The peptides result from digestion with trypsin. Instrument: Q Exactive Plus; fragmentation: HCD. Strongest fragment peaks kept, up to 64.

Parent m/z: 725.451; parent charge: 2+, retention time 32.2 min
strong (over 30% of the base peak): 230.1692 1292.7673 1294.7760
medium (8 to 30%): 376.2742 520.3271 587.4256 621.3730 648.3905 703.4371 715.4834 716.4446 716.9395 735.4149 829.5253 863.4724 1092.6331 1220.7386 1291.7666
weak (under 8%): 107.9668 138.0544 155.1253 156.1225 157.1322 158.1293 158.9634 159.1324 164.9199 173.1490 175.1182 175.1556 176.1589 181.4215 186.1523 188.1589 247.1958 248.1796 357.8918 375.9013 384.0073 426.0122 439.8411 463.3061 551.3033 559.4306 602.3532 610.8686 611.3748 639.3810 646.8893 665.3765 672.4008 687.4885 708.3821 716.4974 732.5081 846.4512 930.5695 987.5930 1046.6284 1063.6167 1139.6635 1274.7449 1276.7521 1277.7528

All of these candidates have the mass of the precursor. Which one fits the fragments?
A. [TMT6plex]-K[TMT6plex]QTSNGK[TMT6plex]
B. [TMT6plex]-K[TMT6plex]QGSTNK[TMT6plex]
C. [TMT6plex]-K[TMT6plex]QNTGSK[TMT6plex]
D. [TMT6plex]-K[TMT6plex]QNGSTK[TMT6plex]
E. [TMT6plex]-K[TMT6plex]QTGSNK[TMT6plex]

The answer is C. The b and y ion matches total 5 for A, 5 for B, 11 for C, 7 for D and 5 for E.

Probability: 99%
Fragment assignments: 230.17 [intact tag]; 376.27 [y_1+]; 463.31 [y_2+]; 520.33 [y_3+]; 559.43 [a_1+]; 587.43 [b_1+]; 621.37 [y_4+]; 687.49 [a_2+]; 715.48 [b_2+]; 716.44 [parent-H2O++]; 716.94 [parent-NH3++]; 735.41 [y_5+]; 829.53 [b_3+]; 846.45 [y_6-NH3+]; 863.47 [y_6+]; 930.57 [b_4+]; 987.59 [b_5+]